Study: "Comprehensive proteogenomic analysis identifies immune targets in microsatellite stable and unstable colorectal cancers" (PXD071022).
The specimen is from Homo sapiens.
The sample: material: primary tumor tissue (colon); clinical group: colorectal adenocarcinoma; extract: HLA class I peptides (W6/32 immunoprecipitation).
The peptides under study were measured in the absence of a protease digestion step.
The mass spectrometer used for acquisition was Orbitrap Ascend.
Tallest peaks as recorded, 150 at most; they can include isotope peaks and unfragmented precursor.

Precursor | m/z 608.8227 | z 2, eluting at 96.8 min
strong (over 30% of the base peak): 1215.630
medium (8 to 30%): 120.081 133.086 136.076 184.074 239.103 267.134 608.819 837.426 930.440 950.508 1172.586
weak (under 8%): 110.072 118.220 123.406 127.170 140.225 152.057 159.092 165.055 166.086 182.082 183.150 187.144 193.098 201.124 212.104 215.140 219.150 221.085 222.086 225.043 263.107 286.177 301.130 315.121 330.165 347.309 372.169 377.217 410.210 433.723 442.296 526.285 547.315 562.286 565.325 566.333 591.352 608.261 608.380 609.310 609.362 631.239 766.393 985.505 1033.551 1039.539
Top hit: YHAPPLSAITF - confident
Modified residues: none | Molecular formula: C59H85N13O15 | Precursor mass error: +1.7 ppm | Intensity explained: 28% | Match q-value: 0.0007 | Species: Homo sapiens | Residues whose order the peaks leave open: Y1-H2, P4-S7
Peak assignments:
ion	m/z
Imm-H	110.072
Imm-F	120.081
Imm-Y	136.076
y1	166.086
y2	267.134
int AIT	286.177
b2	301.130
b3	372.169
b8-H2O++	410.210
b10++	526.285
precursor++	608.819
b7	766.393
b8	837.426
b9	950.508
b10-H2O	1033.551